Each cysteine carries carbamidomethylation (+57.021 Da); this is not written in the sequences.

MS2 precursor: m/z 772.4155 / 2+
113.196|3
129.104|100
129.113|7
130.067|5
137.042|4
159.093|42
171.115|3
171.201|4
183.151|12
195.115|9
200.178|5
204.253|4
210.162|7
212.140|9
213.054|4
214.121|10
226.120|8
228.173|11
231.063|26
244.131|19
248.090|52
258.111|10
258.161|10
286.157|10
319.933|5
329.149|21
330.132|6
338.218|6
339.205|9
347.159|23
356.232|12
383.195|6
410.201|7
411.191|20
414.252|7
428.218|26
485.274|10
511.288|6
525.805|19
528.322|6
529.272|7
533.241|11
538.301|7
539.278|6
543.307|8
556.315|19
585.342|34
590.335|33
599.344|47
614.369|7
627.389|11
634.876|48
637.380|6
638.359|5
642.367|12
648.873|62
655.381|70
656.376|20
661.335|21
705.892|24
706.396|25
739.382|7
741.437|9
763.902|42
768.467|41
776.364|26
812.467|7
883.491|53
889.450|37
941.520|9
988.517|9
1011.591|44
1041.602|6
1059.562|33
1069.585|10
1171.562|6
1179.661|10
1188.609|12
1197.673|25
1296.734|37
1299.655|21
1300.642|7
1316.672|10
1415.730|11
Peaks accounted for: {"248.090": "y2 +ND", "347.159": "y3 +V", "533.241": "y4 +W", "661.335": "y5 +K", "776.364": "y6 +D", "889.450": "y7 +L", "988.517": "y8 +V", "1059.562": "y9 +A", "1188.609": "y10 +E", "1316.672": "y11 +Q", "1415.730": "y12 +V", "228.173": "b2 +KV", "356.232": "b3 +Q", "485.274": "b4 +E", "556.315": "b5 +A", "655.381": "b6 +V", "768.467": "b7 +L", "883.491": "b8 +D", "1011.591": "b9 +K", "1197.673": "b10 +W", "599.344": "b10++", "1296.734": "b11 +V", "648.873": "b11++", "705.892": "b12++ +N", "231.063": "y2-NH3", "329.149": "y3-H2O", "330.132": "y3-NH3", "1171.562": "y10-NH3", "210.162": "b2-H2O", "338.218": "b3-H2O", "339.205": "b3-NH3", "538.301": "b5-H2O", "637.380": "b6-H2O", "638.359": "b6-NH3", "1179.661": "b10-H2O", "590.335": "b10-H2O++", "200.178": "a2", "528.322": "a5", "627.389": "a6", "763.902": "precursor-NH3++", "171.115": "int AV", "214.121": "int VN", "244.131": "int DK", "258.111": "int QE", "258.161": "int WV-CO", "286.157": "int WV", "414.252": "int KWV", "428.218": "int VQEA", "159.093": "W immonium", "706.396": "b12++ isotope"}
Top candidate: KVQEAVLDKWVND
Certainty: high
Modifications: none
Share of listed intensity explained: 71%
Bond coverage: 12 of 12
Source protein: Golgi phosphoprotein 3 (GOLPH3, Q9H4A6)
Protein's organism: Homo sapiens

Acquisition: The sample is from Homo sapiens. MS/MS fragmentation: HCD.